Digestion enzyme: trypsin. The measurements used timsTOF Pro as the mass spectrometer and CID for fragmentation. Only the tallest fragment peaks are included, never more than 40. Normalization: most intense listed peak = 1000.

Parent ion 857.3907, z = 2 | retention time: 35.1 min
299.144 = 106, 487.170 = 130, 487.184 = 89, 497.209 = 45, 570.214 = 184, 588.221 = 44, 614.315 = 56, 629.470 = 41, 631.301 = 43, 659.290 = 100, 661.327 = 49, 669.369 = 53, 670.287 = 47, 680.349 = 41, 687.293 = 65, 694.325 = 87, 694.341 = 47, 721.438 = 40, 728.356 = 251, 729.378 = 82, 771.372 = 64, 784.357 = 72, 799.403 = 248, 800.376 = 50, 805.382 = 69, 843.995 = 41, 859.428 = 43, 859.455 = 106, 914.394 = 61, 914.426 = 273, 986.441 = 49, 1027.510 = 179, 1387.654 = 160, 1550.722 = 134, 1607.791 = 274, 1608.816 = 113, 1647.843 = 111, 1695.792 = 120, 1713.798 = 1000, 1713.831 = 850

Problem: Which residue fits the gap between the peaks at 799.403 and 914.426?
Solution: The distance between the peaks is 115.023, which fits the residue mass of aspartate (D), 115.027.

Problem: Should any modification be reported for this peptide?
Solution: Yes. Modification(s): carbamidomethylation on C3.

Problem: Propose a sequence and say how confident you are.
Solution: {"YYC(+57.02)TVIDAPGHRDF": "99%"}

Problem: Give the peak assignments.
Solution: a2 = 299.144, b3 = 487.170, b4-18 = 570.214, b4 = 588.221, y11(2+) = 614.315, y5 = 631.301, a5 = 659.290, b5 = 687.293, y12(2+) = 694.325, y6 = 728.356, y7 = 799.403, b6 = 800.376, y8 = 914.426, b8 = 986.441, y9 = 1027.510, y12 = 1387.654, y13 = 1550.722, parent = 1713.798

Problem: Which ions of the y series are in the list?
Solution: y5, y6, y7, y8, y9, y11, y12 and y13.